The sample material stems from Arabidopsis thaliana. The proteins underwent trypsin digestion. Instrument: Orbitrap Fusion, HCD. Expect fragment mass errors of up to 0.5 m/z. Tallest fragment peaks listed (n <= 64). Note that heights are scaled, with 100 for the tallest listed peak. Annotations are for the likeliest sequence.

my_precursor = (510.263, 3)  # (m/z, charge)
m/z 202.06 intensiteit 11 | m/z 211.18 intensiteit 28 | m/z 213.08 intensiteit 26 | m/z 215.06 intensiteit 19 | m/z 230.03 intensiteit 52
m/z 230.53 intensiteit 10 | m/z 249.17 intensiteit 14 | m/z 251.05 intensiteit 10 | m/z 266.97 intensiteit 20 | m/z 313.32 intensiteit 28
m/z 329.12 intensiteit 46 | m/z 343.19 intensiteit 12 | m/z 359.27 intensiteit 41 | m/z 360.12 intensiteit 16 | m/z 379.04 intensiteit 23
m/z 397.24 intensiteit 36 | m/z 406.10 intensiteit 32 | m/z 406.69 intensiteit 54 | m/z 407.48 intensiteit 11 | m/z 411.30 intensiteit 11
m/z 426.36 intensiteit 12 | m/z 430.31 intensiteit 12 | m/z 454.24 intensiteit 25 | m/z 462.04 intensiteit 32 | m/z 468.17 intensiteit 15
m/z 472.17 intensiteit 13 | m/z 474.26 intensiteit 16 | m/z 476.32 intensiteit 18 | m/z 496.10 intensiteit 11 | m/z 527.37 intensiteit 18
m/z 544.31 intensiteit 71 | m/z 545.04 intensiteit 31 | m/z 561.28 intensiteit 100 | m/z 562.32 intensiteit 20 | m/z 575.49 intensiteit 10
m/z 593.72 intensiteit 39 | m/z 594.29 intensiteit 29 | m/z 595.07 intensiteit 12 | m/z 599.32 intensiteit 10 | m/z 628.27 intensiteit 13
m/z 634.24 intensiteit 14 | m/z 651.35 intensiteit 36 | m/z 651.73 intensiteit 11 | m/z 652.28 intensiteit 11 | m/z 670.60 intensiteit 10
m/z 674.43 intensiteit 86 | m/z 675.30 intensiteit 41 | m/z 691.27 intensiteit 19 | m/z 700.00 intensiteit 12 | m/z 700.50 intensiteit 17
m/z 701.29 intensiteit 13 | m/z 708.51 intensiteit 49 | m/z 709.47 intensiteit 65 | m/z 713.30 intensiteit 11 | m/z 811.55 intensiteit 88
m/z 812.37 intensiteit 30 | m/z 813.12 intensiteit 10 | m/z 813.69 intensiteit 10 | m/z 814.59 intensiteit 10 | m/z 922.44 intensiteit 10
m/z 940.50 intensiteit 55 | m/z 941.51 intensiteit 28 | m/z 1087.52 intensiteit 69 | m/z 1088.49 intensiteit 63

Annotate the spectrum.
561.28 -> y5+ | 811.55 -> y7+ | 674.43 -> y6+ | 544.31 -> y9++ | 1087.52 -> y9+ | 940.50 -> y8+ | 406.69 -> y7++ | 708.51 -> y12++ | 359.27 -> y3+ | 675.30 -> y6+ M+1 | 593.72 -> y10++ | 651.35 -> y11++ | 812.37 -> y7+ M+1 | 941.51 -> y8+ M+1 | 211.18 -> b2-NH3+ | 562.32 -> y5+ M+1 | 474.26 -> y4+ | 343.19 -> b3+

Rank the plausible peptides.
INDVFEHISDALR 0.99

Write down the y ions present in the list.
y3, y4, y5, y6, y7, y8, y9, y10, y11 and y12.

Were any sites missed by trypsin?
No, none.